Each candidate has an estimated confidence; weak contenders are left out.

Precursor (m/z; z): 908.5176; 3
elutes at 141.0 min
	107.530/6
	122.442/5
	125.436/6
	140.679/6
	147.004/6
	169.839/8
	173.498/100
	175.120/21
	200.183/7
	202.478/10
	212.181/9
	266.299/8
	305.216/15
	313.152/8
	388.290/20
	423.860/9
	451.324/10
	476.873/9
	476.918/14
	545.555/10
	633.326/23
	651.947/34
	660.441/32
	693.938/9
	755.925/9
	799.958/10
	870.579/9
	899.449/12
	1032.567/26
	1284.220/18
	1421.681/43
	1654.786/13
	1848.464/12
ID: NLK(tmtpro)PIK(tmtpro)PMQFLGDEETVR [fairly high]
PTMs: a TMTpro tag on K3 and a TMTpro tag on K6
Theoretical neutral mass: 2722.5337 Da
Precursor mass error: -1.0 ppm
Bond coverage: 5 of 17
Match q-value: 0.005
Protein's organism: Mus musculus
Measured neutral mass: 2722.531 Da
Residues the ladder does not order: N1-K3, P4-I5, P7-D13, E14-V17
Assigned peaks: 175.120: y1, 305.216: intact tag, 633.326: y5, 651.947: b6++, 660.441: b3, 870.579: b5, 1032.567: y15++, 1421.681: y12

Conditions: The sample is from Mus musculus. The digestion used trypsin. Measured on Orbitrap Fusion (HCD).